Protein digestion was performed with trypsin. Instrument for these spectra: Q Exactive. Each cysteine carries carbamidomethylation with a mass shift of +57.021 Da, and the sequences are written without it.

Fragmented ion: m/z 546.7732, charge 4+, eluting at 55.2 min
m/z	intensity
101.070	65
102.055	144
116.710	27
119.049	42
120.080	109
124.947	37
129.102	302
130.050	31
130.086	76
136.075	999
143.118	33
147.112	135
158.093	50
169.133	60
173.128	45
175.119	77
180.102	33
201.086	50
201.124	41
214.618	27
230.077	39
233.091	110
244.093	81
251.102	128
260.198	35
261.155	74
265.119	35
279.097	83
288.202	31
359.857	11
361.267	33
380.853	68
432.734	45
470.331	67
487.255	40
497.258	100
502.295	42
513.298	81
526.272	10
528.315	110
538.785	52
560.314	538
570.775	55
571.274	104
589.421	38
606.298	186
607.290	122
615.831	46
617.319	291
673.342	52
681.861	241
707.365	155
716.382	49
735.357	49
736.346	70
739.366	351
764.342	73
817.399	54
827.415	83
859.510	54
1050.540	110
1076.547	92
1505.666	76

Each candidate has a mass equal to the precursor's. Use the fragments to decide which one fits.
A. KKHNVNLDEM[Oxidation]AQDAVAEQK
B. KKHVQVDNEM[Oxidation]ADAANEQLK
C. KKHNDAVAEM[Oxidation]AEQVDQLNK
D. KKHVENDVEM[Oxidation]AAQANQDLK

Best fit: C
Counting the matched b and y ions gives 2 for A, 3 for B, 12 for C and 4 for D.

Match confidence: 99%
Fragment annotation:
| m/z | ion |
|---|---|
| 129.102 | b2 2+ |
| 617.319 | y5 |
| 606.298 | b11 2+ |
| 102.055 | Imm-E |
| 147.112 | y1 |
| 497.258 | b9 2+ |
| 1076.547 | b10-CH4SO |
| 827.415 | y7-NH3 |
| 130.086 | y1-NH3 |
| 261.155 | y2 |
| 380.853 | b10 3+ |
| 101.070 | Imm-Q |
| 570.775 | b10 2+ |
| 716.382 | y6 |
| 432.734 | b8 2+ |
| 502.295 | y4 |
| 487.255 | y8 2+ |